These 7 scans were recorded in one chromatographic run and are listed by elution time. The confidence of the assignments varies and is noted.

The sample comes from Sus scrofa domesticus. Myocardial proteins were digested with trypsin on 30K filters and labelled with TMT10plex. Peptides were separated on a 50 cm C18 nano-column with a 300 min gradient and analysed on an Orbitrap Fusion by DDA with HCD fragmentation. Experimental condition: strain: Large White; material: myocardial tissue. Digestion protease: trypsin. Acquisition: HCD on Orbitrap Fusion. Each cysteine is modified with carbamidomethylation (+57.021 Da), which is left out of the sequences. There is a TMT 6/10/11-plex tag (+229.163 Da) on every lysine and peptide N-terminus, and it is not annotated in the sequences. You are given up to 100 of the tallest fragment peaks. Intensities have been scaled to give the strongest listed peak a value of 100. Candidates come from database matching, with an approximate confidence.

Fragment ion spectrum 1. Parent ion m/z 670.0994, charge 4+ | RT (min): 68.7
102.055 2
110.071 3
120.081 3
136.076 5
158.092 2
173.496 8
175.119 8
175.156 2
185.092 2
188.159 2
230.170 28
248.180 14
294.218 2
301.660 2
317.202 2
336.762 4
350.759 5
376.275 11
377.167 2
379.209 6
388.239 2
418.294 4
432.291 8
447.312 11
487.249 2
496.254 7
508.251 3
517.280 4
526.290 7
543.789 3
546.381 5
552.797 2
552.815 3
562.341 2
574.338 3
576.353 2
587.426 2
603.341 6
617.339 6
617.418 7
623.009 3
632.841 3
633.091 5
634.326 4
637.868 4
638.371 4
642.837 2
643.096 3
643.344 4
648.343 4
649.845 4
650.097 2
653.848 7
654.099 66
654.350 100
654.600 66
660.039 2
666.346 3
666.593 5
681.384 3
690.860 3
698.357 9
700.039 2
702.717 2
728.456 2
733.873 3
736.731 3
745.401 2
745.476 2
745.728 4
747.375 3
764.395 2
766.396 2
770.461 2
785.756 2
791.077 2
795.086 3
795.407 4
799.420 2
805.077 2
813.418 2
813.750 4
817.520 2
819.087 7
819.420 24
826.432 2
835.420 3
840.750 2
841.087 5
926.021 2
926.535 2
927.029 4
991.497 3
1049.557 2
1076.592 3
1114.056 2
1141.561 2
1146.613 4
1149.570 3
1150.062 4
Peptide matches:
1) SAETEKEM[Oxidation]ATMKEEFGR: 75%
2) SAETEKEMATM[Oxidation]KEEFGR: 15%
Matched peaks (top candidate): p-CH4SO++++ iso1 (654.350), p-CH4SO++++ iso2 (654.600), p-CH4SO++++ (654.099), tag ion (230.170), y1 (175.119), b7++ (617.339), y3 (379.209), b3 (517.280), y4 (508.251), b8++ (690.860), b6++ (552.815), b5 (747.375), F immonium (120.081), y1-NH3 (158.092), E immonium (102.055), b1 (317.202), b2 (388.239)

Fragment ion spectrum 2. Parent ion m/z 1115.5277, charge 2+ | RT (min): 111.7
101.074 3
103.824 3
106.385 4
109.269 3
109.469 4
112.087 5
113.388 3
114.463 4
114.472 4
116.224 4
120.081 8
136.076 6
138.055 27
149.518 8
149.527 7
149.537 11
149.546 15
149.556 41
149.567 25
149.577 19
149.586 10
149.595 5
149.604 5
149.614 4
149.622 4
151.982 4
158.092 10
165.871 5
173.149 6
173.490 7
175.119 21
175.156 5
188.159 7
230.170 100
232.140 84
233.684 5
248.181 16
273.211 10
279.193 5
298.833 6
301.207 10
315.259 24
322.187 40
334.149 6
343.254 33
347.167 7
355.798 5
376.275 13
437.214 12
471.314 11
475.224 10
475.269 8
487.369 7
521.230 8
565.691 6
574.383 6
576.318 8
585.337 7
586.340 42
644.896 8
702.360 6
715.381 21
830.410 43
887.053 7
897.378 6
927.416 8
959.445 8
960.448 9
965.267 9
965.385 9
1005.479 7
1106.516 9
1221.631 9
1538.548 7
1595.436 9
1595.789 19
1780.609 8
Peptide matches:
1) LQDEDEGTYTFQVQDGR: 99%
Matched peaks: tag ion (230.170), y2 (232.140), b5 (830.410), b3 (586.340), b1 (343.254), a1 (315.259), b4 (715.381), y1 (175.119), b2 (471.314), y4 (475.224), y1-NH3 (158.092), p-H2O++ (1106.516), b6 iso1 (960.448), b6 (959.445), F immonium (120.081), y3 (347.167), Y immonium (136.076), R-NH3 immonium (112.087)

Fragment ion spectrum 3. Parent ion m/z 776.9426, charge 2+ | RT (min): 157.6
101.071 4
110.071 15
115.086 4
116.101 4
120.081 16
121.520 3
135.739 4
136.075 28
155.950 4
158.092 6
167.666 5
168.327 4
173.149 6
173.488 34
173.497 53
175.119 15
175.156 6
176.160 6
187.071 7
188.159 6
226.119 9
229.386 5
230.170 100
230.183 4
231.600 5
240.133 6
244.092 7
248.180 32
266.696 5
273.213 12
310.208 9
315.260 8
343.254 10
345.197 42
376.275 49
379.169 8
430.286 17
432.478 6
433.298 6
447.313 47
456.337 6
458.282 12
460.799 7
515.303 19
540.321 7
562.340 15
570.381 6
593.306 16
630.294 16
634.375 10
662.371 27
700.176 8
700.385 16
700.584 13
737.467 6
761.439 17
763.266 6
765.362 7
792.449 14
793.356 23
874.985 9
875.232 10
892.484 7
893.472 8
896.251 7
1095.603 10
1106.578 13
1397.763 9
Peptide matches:
1) DIGFVMVDAK: 99%
Matched peaks: tag ion (230.170), y1 (376.275), y2 (447.313), b1 (345.197), b4 (662.371), b3 (515.303), b5 (761.439), a2 (430.286), F immonium (120.081), y3 (562.340), y5 (792.449), b8 (1106.578), b2 (458.282), y8 (1095.603), a4 (634.375), b6 (892.484)

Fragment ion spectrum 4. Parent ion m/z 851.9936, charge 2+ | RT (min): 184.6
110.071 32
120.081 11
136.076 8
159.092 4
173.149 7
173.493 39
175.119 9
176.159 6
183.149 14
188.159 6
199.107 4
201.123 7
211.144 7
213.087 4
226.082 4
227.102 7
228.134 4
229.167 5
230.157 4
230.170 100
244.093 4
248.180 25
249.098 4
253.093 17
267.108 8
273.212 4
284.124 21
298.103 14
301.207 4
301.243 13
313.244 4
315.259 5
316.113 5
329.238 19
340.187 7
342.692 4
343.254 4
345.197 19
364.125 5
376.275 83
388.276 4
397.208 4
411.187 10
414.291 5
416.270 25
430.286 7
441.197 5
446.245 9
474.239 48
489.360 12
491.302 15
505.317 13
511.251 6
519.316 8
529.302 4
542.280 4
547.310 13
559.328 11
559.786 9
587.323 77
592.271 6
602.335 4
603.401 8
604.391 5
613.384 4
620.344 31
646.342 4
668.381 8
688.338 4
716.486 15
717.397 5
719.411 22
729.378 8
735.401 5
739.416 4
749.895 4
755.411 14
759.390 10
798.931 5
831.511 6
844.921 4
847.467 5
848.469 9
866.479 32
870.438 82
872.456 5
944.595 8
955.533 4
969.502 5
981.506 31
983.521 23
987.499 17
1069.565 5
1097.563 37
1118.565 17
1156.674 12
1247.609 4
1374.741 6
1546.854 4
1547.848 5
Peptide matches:
1) VSMPDIDLNLK: 95%
Matched peaks: tag ion (230.170), y1 (376.275), b2 (416.270), b1 (329.238), b7 (987.499), y4 (716.486), b3 (547.310), a1 (301.243), y2 (489.360), y8 (1156.674), b5 (759.390), y3 (603.401), y6 (944.595), a3 (519.316), y5 (831.511), y10 (1374.741), internal PDID (441.197), a2 (388.276), b3-H2O (529.302)
Probable second peptide in the scan: DELPADLNPLEHDFVEDK (3+), giving b2 (474.239), y2 (491.302), b3 (587.323), y3 (620.344), y4 (719.411), b5 (755.411), y5 (866.479), b6 (870.438), y6 (981.506), b7 (983.521), b8 (1097.563), y7 (1118.565), y8 (1247.609)

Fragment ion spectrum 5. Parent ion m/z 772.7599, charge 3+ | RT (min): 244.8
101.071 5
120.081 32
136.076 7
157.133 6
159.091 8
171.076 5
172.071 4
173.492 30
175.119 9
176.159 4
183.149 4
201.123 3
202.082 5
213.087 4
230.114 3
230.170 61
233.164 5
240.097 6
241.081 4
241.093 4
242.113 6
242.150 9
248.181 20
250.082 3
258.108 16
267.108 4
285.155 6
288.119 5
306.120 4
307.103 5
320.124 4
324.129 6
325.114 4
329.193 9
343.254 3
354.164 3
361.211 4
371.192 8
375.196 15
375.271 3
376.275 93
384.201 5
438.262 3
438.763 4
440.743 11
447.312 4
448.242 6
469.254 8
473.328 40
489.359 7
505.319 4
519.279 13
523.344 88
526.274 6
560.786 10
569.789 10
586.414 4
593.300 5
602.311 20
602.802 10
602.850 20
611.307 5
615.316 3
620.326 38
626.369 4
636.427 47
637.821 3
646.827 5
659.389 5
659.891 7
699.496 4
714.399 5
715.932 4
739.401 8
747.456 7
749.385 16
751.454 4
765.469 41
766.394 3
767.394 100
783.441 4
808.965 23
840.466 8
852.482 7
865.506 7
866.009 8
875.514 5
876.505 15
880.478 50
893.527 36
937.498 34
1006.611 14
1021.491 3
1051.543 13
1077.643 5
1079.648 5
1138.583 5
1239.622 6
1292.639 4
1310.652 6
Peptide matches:
1) MSATFIGNSTAIQELFK: 95%
Matched peaks: b5 (767.394), y1 (376.275), y2 (523.344), tag ion (230.170), b6 (880.478), y3 (636.427), y4 (765.469), b4 (620.326), y5 (893.527), b7 (937.498), F immonium (120.081), b4-H2O (602.311), b5-H2O (749.385), internal QE (258.108), y5-NH3 (876.505), y6 (1006.611), b3 (519.279), b8 (1051.543), internal IQ (242.150), a5 (739.401), internal IQE (371.192), y13-NH3++ (840.466), y4-H2O (747.456), a6 (852.482), internal QE-H2O (240.097), b2 (448.242), internal IGN (285.155), b10 (1239.622), b11 (1310.652), y7 (1077.643), Q immonium (101.071), internal NS (202.082), b9 (1138.583), y5-H2O (875.514), b11-H2O (1292.639), b1 (361.211), internal GN (172.071), y5-H2O++ iso1 (438.763), internal QE-CO (230.114), y5-H2O++ (438.262)

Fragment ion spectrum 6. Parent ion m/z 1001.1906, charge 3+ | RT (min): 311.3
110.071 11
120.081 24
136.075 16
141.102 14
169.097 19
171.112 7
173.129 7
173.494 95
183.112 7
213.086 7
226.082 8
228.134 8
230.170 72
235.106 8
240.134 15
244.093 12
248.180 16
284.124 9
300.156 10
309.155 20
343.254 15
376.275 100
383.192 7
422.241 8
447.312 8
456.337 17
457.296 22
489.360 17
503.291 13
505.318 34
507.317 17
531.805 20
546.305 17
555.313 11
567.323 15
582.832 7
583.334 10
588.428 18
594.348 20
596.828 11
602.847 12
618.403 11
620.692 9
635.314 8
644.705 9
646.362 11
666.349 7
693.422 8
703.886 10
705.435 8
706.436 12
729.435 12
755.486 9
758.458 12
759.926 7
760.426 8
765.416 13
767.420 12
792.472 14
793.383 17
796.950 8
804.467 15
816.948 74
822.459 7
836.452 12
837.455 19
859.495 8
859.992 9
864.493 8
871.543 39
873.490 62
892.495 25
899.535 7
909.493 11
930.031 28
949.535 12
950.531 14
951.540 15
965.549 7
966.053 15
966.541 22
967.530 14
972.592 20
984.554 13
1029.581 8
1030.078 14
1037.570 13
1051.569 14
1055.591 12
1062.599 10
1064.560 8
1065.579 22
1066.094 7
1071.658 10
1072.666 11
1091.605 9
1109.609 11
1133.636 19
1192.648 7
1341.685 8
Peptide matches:
1) LISGEYIGALAMSETNAGSDVVSMK: 99%
Matched peaks: y1 (376.275), tag ion (230.170), b6 (892.495), y3 (594.348), b9 (1133.636), y2 (507.317), b2 (456.337), Y immonium (136.075), b1 (343.254), y8 (1051.569), b5 (729.435), b8 (1062.599), y4 (693.422)

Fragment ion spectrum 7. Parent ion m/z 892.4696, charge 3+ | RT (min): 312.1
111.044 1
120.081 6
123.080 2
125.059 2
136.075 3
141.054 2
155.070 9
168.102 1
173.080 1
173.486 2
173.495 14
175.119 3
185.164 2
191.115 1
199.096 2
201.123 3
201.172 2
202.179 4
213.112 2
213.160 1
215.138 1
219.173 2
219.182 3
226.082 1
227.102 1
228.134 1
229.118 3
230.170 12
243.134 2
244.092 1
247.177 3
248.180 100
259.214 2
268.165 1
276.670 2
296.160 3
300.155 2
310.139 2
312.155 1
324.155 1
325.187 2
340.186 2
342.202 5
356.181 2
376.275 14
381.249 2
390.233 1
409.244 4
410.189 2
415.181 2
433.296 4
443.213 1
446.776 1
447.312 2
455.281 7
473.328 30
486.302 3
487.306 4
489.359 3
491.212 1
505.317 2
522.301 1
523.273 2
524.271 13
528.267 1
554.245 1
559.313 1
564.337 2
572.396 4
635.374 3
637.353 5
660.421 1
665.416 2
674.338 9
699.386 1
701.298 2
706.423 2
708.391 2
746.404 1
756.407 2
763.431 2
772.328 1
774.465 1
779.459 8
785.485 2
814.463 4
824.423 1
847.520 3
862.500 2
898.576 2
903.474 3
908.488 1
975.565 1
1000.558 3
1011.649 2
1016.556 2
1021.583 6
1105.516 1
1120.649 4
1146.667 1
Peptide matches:
1) GPAPLNLEVPTYEFTSDDLVIVG: 60%
2) something unlisted: 40%
Matched peaks: tag ion (230.170), b6 (779.459), b3 (455.281), b8 (1021.583), F immonium (120.081), b9 (1120.649), Y immonium (136.075), b5 (665.416)